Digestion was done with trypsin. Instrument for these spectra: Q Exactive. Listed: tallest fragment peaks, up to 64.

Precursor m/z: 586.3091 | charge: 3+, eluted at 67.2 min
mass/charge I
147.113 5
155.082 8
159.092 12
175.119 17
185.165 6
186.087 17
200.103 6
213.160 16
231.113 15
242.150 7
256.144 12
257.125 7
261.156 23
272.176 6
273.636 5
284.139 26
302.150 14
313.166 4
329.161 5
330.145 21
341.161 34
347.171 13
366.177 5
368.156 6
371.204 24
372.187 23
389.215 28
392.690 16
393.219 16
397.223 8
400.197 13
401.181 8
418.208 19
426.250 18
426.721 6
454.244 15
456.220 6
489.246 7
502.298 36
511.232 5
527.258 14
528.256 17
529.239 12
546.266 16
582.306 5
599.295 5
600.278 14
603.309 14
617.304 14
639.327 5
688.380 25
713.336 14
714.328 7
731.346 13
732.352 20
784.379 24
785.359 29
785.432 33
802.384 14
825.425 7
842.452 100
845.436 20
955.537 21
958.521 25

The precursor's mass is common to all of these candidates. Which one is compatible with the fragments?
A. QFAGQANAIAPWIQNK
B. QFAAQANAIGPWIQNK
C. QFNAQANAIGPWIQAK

Option B, QFAAQANAIGPWIQNK.

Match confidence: 0.99
Fragment matches: 147.113 is y1, 155.082 is internal-GP, 159.092 is imm W, 186.087 is internal-AN, 200.103 is internal-AQ, 242.150 is internal-IQ, 256.144 is internal-PW-28, 257.125 is internal-ANA, 261.156 is y2, 284.139 is internal-PW, 329.161 is b3-18, 330.145 is b3-17, 341.161 is internal-GPW, 347.171 is b3, 371.204 is y3-18, 372.187 is y3-17, 389.215 is y3, 393.219 is y6^2+, 397.223 is internal-PWI, 400.197 is b4-18, 401.181 is b4-17, 418.208 is b4, 454.244 is internal-IGPW, 502.298 is y4, 528.256 is b5-18, 529.239 is b5-17, 546.266 is b5, 599.295 is b6-18, 600.278 is b6-17, 617.304 is b6, 639.327 is internal-PWIQN, 688.380 is y5, 713.336 is b7-18, 731.346 is b7, 784.379 is b8-18, 785.359 is b8-17, 785.432 is y6, 802.384 is b8, 825.425 is y7-17, 842.452 is y7, 955.537 is y8